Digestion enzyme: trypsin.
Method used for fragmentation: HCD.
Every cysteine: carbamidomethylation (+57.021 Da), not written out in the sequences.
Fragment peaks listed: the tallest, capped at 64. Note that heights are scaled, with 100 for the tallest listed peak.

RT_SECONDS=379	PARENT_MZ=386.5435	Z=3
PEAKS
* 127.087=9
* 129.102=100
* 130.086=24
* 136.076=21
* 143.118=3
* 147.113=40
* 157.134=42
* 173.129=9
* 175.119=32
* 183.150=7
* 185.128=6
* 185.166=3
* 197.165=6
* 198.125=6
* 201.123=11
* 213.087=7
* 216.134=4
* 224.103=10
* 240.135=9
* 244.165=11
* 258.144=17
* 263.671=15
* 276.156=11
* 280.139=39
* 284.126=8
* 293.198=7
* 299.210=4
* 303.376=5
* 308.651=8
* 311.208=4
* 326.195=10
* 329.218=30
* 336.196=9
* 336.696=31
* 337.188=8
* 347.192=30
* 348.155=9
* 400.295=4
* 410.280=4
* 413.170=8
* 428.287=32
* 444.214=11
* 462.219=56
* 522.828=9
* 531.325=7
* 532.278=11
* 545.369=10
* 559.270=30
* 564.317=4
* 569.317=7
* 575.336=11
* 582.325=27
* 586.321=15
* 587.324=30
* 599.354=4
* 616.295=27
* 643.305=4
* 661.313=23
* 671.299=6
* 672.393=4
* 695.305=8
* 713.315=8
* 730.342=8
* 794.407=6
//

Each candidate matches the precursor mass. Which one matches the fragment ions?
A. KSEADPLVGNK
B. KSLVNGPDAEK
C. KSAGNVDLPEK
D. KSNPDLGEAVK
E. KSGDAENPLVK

B
b and y ions with a match: 2 for A, 13 for B, 3 for C, 2 for D and 2 for E.

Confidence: almost certain
Marked peaks: 129.102 y1-H2O, 130.086 y1-NH3, 147.113 y1, 173.129 internal-SL-CO, 198.125 b2-H2O, 201.123 internal-SL, 213.087 internal-PD, 216.134 b2, 258.144 y2-H2O, 276.156 y2, 280.139 y5^2, 284.126 internal-PDA, 308.651 y6^2, 311.208 b3-H2O, 329.218 b3, 347.192 y3, 400.295 a4, 410.280 b4-H2O, 413.170 internal-PDAE, 428.287 b4, 444.214 y4-H2O, 462.219 y4, 559.270 y5, 582.325 b6-NH3, 599.354 b6, 616.295 y6, 713.315 y7-NH3, 730.342 y7, 794.407 b8-NH3